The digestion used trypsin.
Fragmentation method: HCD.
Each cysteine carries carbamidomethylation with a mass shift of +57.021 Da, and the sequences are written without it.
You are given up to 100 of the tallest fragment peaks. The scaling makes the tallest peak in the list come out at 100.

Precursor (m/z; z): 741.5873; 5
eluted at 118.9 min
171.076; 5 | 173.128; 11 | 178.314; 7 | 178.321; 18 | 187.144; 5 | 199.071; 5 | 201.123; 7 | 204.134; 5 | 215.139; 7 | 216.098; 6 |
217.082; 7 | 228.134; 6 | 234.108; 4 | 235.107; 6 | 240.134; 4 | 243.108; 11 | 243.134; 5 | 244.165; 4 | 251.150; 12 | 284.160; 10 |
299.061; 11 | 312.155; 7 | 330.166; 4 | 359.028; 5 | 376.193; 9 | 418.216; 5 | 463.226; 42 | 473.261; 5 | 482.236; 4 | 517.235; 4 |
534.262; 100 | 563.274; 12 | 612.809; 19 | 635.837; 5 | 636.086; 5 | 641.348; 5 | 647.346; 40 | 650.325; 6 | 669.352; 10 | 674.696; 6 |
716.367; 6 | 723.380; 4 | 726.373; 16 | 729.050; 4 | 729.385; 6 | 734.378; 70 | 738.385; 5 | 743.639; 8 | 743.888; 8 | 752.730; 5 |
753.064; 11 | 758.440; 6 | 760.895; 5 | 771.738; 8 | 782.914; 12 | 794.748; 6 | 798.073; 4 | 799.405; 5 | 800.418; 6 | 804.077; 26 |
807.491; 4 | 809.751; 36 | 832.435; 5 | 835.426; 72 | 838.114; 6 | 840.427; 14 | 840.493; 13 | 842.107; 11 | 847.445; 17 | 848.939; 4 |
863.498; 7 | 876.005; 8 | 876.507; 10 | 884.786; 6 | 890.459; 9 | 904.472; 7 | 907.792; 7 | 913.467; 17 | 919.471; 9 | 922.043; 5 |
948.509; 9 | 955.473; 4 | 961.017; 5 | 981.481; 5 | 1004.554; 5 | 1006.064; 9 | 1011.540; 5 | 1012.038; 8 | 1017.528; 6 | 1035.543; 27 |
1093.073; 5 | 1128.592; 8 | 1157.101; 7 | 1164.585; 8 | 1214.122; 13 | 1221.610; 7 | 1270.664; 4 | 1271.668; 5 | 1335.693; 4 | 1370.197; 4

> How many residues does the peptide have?
Residues: 33.

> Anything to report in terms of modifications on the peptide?
No reportable modification.

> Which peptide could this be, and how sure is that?
HLIQHTEHEVLNLDKLTYAGNLESLTSIASNSR (prob. 99%)

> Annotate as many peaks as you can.
- 376.193: y3
- 463.226: y4
- 534.262: y5
- 647.346: y6
- 734.378: y7
- 835.426: y8
- 418.216: y8(2+)
- 948.509: y9
- 1035.543: y10
- 1164.585: y11
- 251.150: b2
- 563.274: b9(2+)
- 612.809: b10(2+)
- 669.352: b11(2+)
- 726.373: b12(2+)
- 782.914: b13(2+)
- 840.427: b14(2+)
- 904.472: b15(2+)
- 961.017: b16(2+)
- 1011.540: b17(2+)
- 674.696: b17(3+)
- 1093.073: b18(2+)
- 729.050: b18(3+)
- 1128.592: b19(2+)
- 752.730: b19(3+)
- 1157.101: b20(2+)
- 771.738: b20(3+)
- 1214.122: b21(2+)
- 809.751: b21(3+)
- 1270.664: b22(2+)
- 847.445: b22(3+)
- 890.459: b23(3+)
- 919.471: b24(3+)
- 517.235: y5-17
- 716.367: y7-18
- 1017.528: y10-18
- 1370.197: b24-17(2+)
- 173.128: internal SL-28
- 187.144: internal LT-28
- 199.071: internal ES-18
- 201.123: internal SL
- 215.139: internal LT
- 217.082: internal ES
- 228.134: internal LN
- 235.107: internal YA
- 243.108: internal AGN
- 243.134: internal LE
- 312.155: internal LES-18
- 330.166: internal LES
- 729.385: b18(3+) isotope
- 753.064: b19(3+) isotope
- 1012.038: b17(2+) isotope

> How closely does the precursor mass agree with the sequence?
Error in ppm: +1.0 (calculated m/z 741.5866).

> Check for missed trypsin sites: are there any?
1 left uncut: after K15.